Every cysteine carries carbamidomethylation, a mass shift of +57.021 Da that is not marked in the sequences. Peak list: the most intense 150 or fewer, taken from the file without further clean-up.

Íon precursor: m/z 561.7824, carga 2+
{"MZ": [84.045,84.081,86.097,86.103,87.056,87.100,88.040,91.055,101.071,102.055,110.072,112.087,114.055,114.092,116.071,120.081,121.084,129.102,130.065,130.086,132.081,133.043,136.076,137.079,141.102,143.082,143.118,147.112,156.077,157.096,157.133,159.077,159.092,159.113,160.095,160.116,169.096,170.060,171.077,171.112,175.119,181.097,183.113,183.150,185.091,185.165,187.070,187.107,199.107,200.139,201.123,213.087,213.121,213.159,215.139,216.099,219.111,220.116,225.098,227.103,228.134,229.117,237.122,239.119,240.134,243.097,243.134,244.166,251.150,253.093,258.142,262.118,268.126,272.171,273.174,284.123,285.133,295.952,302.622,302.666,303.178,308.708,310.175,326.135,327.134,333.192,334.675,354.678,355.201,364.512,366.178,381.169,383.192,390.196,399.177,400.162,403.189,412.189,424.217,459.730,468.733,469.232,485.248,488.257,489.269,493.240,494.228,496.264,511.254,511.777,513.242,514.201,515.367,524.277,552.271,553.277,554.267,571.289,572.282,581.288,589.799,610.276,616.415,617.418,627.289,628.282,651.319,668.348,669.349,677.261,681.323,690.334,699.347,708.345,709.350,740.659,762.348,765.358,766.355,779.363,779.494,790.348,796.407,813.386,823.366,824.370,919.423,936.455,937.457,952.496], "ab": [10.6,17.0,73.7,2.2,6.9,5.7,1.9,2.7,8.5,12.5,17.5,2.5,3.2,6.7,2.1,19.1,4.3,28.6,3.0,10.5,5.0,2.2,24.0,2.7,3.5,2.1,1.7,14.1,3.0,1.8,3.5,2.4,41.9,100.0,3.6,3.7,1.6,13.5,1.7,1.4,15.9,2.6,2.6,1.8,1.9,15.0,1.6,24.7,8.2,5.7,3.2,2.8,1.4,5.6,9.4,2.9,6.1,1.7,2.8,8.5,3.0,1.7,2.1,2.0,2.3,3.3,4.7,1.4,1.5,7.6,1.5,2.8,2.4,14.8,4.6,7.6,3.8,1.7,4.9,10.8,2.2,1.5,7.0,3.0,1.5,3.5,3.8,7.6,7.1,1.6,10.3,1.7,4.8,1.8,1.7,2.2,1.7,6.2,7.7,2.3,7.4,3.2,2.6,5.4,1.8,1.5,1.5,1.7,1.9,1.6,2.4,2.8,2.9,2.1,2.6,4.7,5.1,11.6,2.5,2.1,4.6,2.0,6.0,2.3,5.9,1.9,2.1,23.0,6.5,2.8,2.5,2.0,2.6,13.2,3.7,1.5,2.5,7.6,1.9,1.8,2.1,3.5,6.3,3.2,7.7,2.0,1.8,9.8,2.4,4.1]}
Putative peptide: SVLDHFNYK
Assignment confidence: 99%
Molecular formula: C52H75N13O15 | Calculated mass: 1121.5506 Da | Precursor mass error: -0.3 ppm | Share of listed intensity explained: 55% | Backbone bonds with an ion: 7 of 8 | Protein match: Protein disulfide-isomerase (EmuJ_000094600, A0A087VY02) | Location: 186-194 | Taxon: Echinococcus multilocularis
Annotation: immonium K-NH3 84.08, immonium L/I 86.10, immonium N 87.06, immonium L/I 13C 87.10, immonium D 88.04, immonium H 110.07, immonium F 120.08, immonium F 13C 121.08, y1-H2O 129.10, y1-NH3 130.09, immonium Y 136.08, immonium Y 13C 137.08, y1 147.11, a2 159.11, a2 13C 160.12, b2-H2O 169.10, internal VL-CO 185.17, b2 187.11, internal LD-CO 201.12, internal VL 213.16, internal DH-CO 225.10, internal LD 229.12, internal DH 253.09, internal FN 262.12, internal HF 285.13, y2 310.18, y5²⁺ 354.68, internal LDH 366.18, internal HFN 399.18, internal DHF 400.16, y6-H2O²⁺ 403.19, y6²⁺ 412.19, y3 424.22, y7-H2O²⁺ 459.73, y7²⁺ 468.73, y7²⁺ 13C 469.23, internal LDHF 513.24, internal DHFN 514.20, a5 524.28, b5 552.27, y4-H2O 553.28, y4 571.29, b6 699.35, y5 708.35, y5 13C 709.35, b7 813.39, y6 823.37, y6 13C 824.37, y7-NH3 919.42, y7 936.46, y7 13C 937.46

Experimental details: Sample species: Echinococcus multilocularis. For digestion, trypsin was used. The technique used to fragment the peptides was HCD.